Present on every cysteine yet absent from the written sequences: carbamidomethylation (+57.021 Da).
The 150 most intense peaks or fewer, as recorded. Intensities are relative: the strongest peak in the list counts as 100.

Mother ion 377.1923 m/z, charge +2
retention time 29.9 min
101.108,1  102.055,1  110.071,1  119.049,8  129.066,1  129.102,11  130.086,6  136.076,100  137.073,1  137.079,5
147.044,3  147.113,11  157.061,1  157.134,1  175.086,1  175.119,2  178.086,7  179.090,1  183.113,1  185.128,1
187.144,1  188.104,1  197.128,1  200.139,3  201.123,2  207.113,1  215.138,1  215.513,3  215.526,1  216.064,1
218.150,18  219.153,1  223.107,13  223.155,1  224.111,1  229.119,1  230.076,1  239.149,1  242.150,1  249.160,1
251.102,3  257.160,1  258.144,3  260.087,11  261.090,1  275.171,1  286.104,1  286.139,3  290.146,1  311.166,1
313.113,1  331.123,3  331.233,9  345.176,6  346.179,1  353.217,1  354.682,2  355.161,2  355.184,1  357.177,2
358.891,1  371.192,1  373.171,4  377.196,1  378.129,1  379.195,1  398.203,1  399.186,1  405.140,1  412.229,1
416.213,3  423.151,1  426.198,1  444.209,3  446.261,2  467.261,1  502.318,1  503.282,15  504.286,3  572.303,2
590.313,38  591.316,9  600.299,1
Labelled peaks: 136.076 -> imm. Y; 590.313 -> y6; 218.150 -> y2; 503.282 -> y5; 223.107 -> a2; 129.102 -> y1-18; 260.087 -> int. SGD; 147.113 -> y1; 331.233 -> y3; 591.316 -> y6+i; 130.086 -> y1-17; 137.079 -> imm. Y+i; 373.171 -> int. SGDI; 200.139 -> y2-18; 251.102 -> b2; 286.139 -> int. GDI; 504.286 -> y5+i; 446.261 -> y4; 357.177 -> int. GDIA; 572.303 -> y6-18; 201.123 -> y2-17; 219.153 -> y2+i; 423.151 -> b4; 229.119 -> int. DI; 185.128 -> int. IA; 261.090 -> int. SGD+i; 224.111 -> a2+i; 101.108 -> imm. K; 405.140 -> b4-18; 157.134 -> int. IA-28
First choice: YSGDIAK (prob. 0.99)
Modified residues: none; Calculated mass: 752.3705 Da; Intensity explained: 80%; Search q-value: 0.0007; Precursor neutral mass: 752.370 Da; Residues whose order the peaks leave open: none

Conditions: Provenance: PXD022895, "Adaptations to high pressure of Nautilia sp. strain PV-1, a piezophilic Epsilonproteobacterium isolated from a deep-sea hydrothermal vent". The sample is from Nautilia sp. PV-1. Sample details: strain: PV-1; material: cells; genome: NZ_CP026530. Enzyme used for proteolysis: trypsin. The mass spectrometer used for acquisition was Q Exactive HF.